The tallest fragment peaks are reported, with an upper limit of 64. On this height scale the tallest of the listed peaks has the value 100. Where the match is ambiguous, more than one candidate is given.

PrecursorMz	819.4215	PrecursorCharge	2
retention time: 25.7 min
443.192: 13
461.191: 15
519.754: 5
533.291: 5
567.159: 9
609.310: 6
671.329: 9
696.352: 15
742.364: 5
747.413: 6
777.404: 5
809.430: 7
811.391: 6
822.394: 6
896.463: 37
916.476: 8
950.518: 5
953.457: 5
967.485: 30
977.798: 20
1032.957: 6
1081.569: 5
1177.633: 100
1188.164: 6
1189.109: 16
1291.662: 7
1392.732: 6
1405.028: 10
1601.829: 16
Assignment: [Carbamidomethyl]-TSTNPIASIYAWTR
ID confidence: moderate
Other possibilities: none
Precursor neutral mass: 1636.828 Da
Fragment ions: y(4)+ at 533.291 | y(5)+ at 696.352 | y(6)+ at 809.430 | y(7)+ at 896.463 | y(8)+ at 967.485 | y(10)+ at 1177.633 | y(11)+ at 1291.662 | y(12)+ at 1392.732 | b(4)+ at 461.191 | b(6)+ at 671.329 | b(7)+ at 742.364 | b(4)-H2O+ at 443.192 | b(8)-H2O+ at 811.391

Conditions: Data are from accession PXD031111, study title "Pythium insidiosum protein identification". The material is from Pythium sp. PV So7. Sample details: strain: Pi-S; material: cell-free culture filtrate; medium: Sabouraud dextrose broth; time: 7 days; treatment: 37 °C (body temperature). Enzyme used for proteolysis: trypsin. The mass spectrometer used for acquisition was Bruker Daltonics micrOTOF series.